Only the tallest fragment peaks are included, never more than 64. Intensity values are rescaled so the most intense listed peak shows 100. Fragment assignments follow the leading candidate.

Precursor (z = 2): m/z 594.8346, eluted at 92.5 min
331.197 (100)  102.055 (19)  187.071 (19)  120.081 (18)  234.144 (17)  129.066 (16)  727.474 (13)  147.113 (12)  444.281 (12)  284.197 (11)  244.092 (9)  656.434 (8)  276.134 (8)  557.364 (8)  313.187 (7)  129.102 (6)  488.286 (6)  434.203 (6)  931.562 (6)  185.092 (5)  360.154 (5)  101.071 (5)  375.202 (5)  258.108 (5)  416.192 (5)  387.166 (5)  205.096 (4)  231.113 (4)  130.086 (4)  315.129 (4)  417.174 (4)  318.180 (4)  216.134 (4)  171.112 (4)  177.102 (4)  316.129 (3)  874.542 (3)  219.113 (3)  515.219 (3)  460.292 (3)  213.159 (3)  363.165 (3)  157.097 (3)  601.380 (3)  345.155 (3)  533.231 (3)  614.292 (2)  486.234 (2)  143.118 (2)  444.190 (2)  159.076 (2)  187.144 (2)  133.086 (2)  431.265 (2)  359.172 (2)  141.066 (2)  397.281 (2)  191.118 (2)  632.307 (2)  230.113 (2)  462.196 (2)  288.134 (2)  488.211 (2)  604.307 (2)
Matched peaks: 331.197: y3, 102.055: imm(E), 187.071: int. GE, 120.081: imm(F), 234.144: y2, 129.066: b2, 727.474: y7, 147.113: y1, 444.281: y4, 284.197: int. AVL, 244.092: int. GEG, 656.434: y6, 276.134: int. GFA, 557.364: y5, 313.187: y3-H2O, 129.102: y1-H2O, 434.203: a5, 931.562: y9, 185.092: int. PS, 101.071: a2, 375.202: int. GFAV, 258.108: b3, 205.096: int. GF, 130.086: y1-NH3, 315.129: b4, 318.180: int. FAV, 216.134: y2-H2O, 171.112: int. AV, 177.102: int. GF-CO, 874.542: y8, 219.113: int. FA, 515.219: b6-H2O, 213.159: int. VL, 157.097: int. PS-CO, 533.231: b6, 614.292: b7-H2O, 143.118: int. AV-CO, 444.190: b5-H2O, 159.076: int. GE-CO, 431.265: int. FAVL, 397.281: int. AVLI, 191.118: int. FA-CO, 632.307: b7, 230.113: a3, 462.196: b5, 604.307: a7
Peptide matches:
  AGEGFAVLIPSK (confidence 99%)
Mods: none
Elemental formula: C55H89N13O16
Mass error: -0.3 ppm
Explained intensity: 87%
Bond coverage: 10 of 11
Measured neutral mass: 1187.655 Da
Specificity: one end was not made by the enzyme

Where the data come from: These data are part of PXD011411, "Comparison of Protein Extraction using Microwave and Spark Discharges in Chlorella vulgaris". organism=Chlorella vulgaris. Sample conditions: material: whole cells; treatment: spark discharge; extract: pellet; time: directly processed. The proteins were cleaved with trypsin. Acquired on Q Exactive with HCD.